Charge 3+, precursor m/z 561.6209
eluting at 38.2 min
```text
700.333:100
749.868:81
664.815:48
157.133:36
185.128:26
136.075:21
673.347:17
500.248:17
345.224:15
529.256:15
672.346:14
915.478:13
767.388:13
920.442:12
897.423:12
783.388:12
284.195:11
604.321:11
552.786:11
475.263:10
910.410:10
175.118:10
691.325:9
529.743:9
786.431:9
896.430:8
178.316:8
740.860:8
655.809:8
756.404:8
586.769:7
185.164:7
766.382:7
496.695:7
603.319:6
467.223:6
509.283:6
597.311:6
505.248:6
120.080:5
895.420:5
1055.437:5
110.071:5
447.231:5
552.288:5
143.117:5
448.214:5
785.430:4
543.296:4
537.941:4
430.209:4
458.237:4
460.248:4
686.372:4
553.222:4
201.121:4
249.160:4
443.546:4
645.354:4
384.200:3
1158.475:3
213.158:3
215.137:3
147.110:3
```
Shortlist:
1. ALVAGVDHHWHDGIR (0.99)
Cleavages seen: 12 of 14
Neutral mass: 1681.841 Da
Assignments:
110.071 → immonium H
157.133 → a2
175.118 → y1
185.128 → b2
185.164 → int. LV-CO
213.158 → int. LV
284.195 → b3
345.224 → y3
460.248 → y4
467.223 → y12(3+)
500.248 → y13(3+)
529.256 → y8(2+)
537.941 → y14(3+)
586.769 → y9(2+)
597.311 → y5
655.809 → y11-H2O(2+)
664.815 → y11(2+)
691.325 → y12-H2O(2+)
700.333 → y12(2+)
740.860 → y13-H2O(2+)
749.868 → y13(2+)
783.388 → y6
920.442 → y7

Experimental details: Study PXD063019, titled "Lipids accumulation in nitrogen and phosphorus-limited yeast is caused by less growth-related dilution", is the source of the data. Species in the dataset: Yarrowia lipolytica and Rhodotorula toruloides. Conditions of this sample: strain: IFO0880; material: cells; method: label-free data-dependent acquisition, Orbitrap Fusion Lumos. Digestion was done with trypsin. Fragmentation = HCD.